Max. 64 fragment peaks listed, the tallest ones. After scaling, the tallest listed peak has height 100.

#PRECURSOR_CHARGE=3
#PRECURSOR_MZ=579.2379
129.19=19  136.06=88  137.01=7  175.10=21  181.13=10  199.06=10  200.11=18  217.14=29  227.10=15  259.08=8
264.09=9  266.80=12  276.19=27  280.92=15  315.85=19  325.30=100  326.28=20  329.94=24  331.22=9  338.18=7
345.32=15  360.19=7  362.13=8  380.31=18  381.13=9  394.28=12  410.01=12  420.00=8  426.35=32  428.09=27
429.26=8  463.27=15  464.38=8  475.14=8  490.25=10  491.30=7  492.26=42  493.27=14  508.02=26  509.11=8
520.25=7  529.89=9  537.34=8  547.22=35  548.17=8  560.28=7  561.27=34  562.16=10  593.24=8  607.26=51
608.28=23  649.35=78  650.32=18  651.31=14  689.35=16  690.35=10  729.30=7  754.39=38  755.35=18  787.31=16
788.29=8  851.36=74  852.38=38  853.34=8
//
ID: AKT[Phospho]PT[Phospho]PEPFDSETR
Est. probability: 99%
Other contenders: none close
Molecular formula: C68H108N18O31P2 | Theoretical neutral mass: 1734.6903 Da | Explained intensity: 41% | Protein match: Nuclear receptor-binding protein 2 (Nrbp2, Q91V36) | Residues: 405-418 | Precursor neutral mass: 1734.692 Da | Stretches of unproven order: A1-K2, T3-E7, S11-E12
Assignments: 175.10 y1; 276.19 y2; 492.26 y4; 607.26 y5; 754.39 y6; 851.36 y7; 426.35 y7++; 200.11 b2; 259.08 y2-NH3; 475.14 y4-NH3; 380.31 b4-H3PO4; 561.27 b5-H3PO4; 787.31 b7-H3PO4; 394.28 b7-H3PO4++; 329.94 b6-H3PO4++ or b5++; 493.27 y4 iso1; 562.16 b5-H3PO4 iso1; 608.28 y5 iso1; 755.35 y6 iso1; 788.29 b7-H3PO4 iso1; 852.38 y7 iso1

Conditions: The sample analysed here came from Mus musculus. Instrument for these spectra: Orbitrap Fusion Lumos. Expect fragment mass errors of up to 0.5 m/z.